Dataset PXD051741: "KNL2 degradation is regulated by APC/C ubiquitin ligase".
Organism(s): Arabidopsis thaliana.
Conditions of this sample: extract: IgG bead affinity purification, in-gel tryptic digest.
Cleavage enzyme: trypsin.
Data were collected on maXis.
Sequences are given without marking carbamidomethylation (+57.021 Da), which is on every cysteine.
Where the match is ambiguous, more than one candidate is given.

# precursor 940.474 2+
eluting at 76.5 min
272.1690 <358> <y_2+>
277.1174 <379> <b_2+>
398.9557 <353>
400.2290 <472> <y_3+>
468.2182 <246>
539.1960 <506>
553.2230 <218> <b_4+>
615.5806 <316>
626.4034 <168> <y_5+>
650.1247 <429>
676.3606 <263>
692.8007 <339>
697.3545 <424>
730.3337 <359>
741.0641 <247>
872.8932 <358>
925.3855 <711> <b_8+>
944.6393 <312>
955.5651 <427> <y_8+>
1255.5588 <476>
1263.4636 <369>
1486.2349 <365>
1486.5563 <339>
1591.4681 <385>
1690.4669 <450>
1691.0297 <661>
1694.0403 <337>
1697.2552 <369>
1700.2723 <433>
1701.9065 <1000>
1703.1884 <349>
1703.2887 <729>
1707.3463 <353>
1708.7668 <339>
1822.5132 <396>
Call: [Acetyl]-SFFESGDLSELLIQPR
Conf.: 40%
Lower-ranked matches: something unlisted - 60%
Measured neutral mass: 1878.933 Da